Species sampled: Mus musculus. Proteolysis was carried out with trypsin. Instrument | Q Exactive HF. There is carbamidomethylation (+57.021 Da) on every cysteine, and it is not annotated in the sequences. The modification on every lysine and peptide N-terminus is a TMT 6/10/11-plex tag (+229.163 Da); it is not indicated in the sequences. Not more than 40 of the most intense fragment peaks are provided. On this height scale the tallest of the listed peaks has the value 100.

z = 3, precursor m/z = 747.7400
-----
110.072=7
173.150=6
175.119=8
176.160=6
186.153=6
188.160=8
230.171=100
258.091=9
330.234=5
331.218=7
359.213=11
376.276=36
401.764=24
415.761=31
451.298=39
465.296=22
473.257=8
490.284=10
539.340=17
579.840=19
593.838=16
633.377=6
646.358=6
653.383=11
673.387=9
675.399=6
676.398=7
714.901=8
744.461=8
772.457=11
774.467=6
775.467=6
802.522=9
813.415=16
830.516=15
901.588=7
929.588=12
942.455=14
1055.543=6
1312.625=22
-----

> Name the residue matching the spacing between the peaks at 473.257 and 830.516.
gap=357.259; residue=lysine (K) with a TMT 6/10/11-plex tag; residue mass=357.258

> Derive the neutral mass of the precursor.
2240.198 Da [(m/z − 1.00728) × 3].

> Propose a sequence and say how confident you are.
ENKVPCLECNYK (prob. 99%)

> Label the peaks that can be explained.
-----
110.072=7 [?]
173.150=6 [?]
175.119=8 [?]
176.160=6 [?]
186.153=6 [?]
188.160=8 [?]
230.171=100 [whole tag]
258.091=9 [internal-PC]
330.234=5 [?]
331.218=7 [a1]
359.213=11 [b1]
376.276=36 [y1]
401.764=24 [?]
415.761=31 [b3(2+)]
451.298=39 [?]
465.296=22 [b4(2+)]
473.257=8 [b2]
490.284=10 [?]
539.340=17 [y2]
579.840=19 [?]
593.838=16 [b6(2+)]
633.377=6 [?]
646.358=6 [?]
653.383=11 [y3]
673.387=9 [?]
675.399=6 [?]
676.398=7 [?]
714.901=8 [b8(2+)]
744.461=8 [?]
772.457=11 [?]
774.467=6 [?]
775.467=6 [?]
802.522=9 [a3]
813.415=16 [y4]
830.516=15 [b3]
901.588=7 [a4]
929.588=12 [b4]
942.455=14 [y5]
1055.543=6 [y6]
1312.625=22 [y8]
-----

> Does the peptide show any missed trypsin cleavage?
1; cleavage was missed after K3.